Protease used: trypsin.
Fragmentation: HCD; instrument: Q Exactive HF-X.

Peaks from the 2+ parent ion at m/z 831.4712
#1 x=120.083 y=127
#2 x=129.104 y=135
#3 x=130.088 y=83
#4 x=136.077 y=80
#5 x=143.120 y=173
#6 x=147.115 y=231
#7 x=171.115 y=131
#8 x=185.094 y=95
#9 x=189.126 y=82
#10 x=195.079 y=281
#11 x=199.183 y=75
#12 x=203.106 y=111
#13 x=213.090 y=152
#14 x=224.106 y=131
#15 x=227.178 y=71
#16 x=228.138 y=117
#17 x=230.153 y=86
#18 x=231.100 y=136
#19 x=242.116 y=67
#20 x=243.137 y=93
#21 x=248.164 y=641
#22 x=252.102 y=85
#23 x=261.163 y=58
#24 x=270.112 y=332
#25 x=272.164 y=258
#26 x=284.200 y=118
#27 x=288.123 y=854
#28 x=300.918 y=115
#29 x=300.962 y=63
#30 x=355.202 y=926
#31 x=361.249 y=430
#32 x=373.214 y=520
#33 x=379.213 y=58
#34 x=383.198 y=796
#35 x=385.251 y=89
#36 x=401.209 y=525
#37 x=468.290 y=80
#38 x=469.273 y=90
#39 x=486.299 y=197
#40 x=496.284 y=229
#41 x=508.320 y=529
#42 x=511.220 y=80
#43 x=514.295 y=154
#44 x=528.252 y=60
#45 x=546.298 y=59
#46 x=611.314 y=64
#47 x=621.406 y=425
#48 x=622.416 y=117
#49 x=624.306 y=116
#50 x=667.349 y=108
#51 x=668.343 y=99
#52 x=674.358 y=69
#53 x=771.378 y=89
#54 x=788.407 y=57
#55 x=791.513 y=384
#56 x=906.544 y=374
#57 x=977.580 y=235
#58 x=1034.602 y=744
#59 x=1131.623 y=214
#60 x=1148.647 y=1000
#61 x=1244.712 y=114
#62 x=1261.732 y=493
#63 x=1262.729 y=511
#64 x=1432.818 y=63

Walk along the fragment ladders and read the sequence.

Precursor m/z = 831.4712, charge = 2+, neutral mass = 1660.928 Da.

Beginning at water plus a proton (19.018), read the y ions from the C-terminus:
y1 147.115: +128.097 = K
y2 248.164: +101.049 = T
y3 361.249: +113.085 = L/I
y4 508.320: +147.071 = F
y5 621.406: +113.086 = L/I
y7 791.513: +170.107 = a gap, perhaps A + V, or G + L/I
y8 906.544: +115.031 = D
y9 977.580: +71.036 = A
y10 1034.602: +57.022 = G
y11 1148.647: +114.045 = N
y12 1261.732: +113.085 = L/I
From the last y ion to the intact peptide (MH+): 400.20 = an unread stretch

With a proton (1.007) as the starting point, the b ladder from the N-terminus reads:
b2 231.100: +230.093 = a gap, perhaps E + T, or M + V
b3 288.123: +57.023 = G
b4 401.209: +113.086 = L/I
b5 514.295: +113.086 = L/I

What the steps support is <230.093>GLLNGAD<170.107>LFLTK; they leave the rest open. L = Leu or Ile.

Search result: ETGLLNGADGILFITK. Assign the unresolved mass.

230.093: ET, 230.090 by calculation
170.107: GI, 170.106 by calculation
Calculated mass 1660.904 Da; observed 1660.928 Da.

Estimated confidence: 99%
Annotated peaks: 120.083 = immonium F, 129.104 = y1-H2O, 130.088 = y1-NH3, 143.120 = int GL-CO, 147.115 = y1, 171.115 = int GL, 199.183 = int LL-CO, 203.106 = a2, 213.090 = b2-H2O, 227.178 = int LL, 228.138 = int LN, 230.153 = y2-H2O, 231.100 = b2, 248.164 = y2, 261.163 = int LF, 270.112 = b3-H2O, 272.164 = int TGL, 284.200 = int GLL, 288.123 = b3, 361.249 = y3, 373.214 = a4, 383.198 = b4-H2O, 385.251 = int TGLL, 401.209 = b4, 486.299 = a5, 496.284 = b5-H2O, 508.320 = y4, 514.295 = b5, 611.314 = b6-NH3, 621.406 = y5, 667.349 = b7-H2O, 791.513 = y7, 906.544 = y8, 977.580 = y9, 1034.602 = y10, 1131.623 = y11-NH3, 1148.647 = y11, 1244.712 = y12-NH3, 1261.732 = y12, 1262.729 = y12 isotope